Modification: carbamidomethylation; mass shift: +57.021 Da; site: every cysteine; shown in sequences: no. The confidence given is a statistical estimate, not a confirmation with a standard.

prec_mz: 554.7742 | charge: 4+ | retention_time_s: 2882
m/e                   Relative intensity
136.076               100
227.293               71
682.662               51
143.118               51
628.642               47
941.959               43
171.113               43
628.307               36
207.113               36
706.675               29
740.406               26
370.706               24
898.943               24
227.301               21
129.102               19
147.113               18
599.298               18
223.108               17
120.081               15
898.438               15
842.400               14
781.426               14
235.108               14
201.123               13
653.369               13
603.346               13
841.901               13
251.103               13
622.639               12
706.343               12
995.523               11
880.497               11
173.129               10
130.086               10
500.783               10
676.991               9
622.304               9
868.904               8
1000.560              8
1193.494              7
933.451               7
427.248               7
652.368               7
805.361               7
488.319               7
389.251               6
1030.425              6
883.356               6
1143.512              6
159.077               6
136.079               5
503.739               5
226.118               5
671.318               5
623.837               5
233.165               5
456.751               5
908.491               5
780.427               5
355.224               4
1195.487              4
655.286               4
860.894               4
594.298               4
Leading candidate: VAYSLN[Ammonia-loss]GHEFDFIHDVNKK
Assignment confidence: 70%
Also possible: other - 30%
Fragment matches:
imm. F	120.081
y(1)-H2O	129.102
y(1)-NH3	130.086
imm. Y	136.076
a(2)	143.118
y(1)	147.113
b(2)	171.113
internal-SL-CO	173.129
internal-SL	201.123
internal-AY-CO	207.113
internal-YS-CO	223.108
internal-AY	235.108
internal-YS	251.103
y(6)²⁺	370.706
y(3)	389.251
y(7)²⁺	427.248
y(4)	488.319
y(8)²⁺	500.783
y(15)³⁺	599.298
y(5)	603.346
y(16)³⁺	628.307
y(16)³⁺ iso1	628.642
y(17)³⁺	682.662
y(18)³⁺	706.343
y(18)³⁺ iso1	706.675
y(6)	740.406
y(14)²⁺	841.901
y(14)²⁺ iso1	842.400
y(15)²⁺	898.438
y(15)²⁺ iso1	898.943
y(16)-NH3²⁺	933.451
y(16)²⁺	941.959
y(8)	1000.560

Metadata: The biological source of the sample is Homo sapiens. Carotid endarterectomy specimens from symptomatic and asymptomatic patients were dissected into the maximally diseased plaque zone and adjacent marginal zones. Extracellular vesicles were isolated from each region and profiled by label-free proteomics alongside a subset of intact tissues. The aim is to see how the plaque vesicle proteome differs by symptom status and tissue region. The sample was digested using trypsin. Acquired on Orbitrap Exploris 480 with HCD.